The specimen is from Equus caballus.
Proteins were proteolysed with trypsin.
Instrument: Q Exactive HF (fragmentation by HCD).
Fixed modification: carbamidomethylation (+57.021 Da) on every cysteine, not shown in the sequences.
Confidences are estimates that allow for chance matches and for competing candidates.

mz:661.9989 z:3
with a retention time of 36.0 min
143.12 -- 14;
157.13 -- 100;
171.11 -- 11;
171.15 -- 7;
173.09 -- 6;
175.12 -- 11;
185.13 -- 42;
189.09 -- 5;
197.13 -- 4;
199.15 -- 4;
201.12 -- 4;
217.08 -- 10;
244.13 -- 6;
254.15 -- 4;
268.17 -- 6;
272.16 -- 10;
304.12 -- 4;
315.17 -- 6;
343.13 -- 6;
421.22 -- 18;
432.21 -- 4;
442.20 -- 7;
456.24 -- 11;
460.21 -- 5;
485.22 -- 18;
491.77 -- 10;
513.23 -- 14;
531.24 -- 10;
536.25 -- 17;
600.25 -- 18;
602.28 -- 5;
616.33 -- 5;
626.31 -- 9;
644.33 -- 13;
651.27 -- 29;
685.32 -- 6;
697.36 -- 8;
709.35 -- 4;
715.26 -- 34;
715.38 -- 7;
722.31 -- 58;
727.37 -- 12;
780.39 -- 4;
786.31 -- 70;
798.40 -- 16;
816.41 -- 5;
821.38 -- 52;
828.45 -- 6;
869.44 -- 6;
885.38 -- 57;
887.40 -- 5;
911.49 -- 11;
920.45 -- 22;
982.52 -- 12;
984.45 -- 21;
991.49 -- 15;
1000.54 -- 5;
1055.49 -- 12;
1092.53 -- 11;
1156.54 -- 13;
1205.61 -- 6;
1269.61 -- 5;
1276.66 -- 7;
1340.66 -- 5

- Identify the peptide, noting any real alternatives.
  AISESGVALTAVVADDYM(ox)R [high, 99%]

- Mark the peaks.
  143.12 -> int(VA-CO); 157.13 -> a2; 171.11 -> int(VA); 171.15 -> int(VV-CO); 173.09 -> int(TA); 175.12 -> y1; 185.13 -> b2; 189.09 -> int(SE-CO); 199.15 -> int(VV); 201.12 -> int(IS); 217.08 -> int(SE); 244.13 -> int(SGV); 254.15 -> b3-H2O; 272.16 -> b3; 304.12 -> int(SES); 315.17 -> int(SGVA); 421.22 -> y3-CH4SO; 485.22 -> y3; 536.25 -> y4-CH4SO; 600.25 -> y4; 626.31 -> b7-H2O; 644.33 -> b7; 651.27 -> y5-CH4SO; 697.36 -> b8-H2O; 722.31 -> y6-CH4SO; 786.31 -> y6; 821.38 -> y7-CH4SO; 828.45 -> b9; 885.38 -> y7; 911.49 -> b10-H2O; 920.45 -> y8-CH4SO; 982.52 -> b11-H2O; 984.45 -> y8; 991.49 -> y9-CH4SO; 1000.54 -> b11; 1055.49 -> y9; 1092.53 -> y10-CH4SO; 1156.54 -> y10; 1205.61 -> y11-CH4SO; 1269.61 -> y11; 1276.66 -> y12-CH4SO; 1340.66 -> y12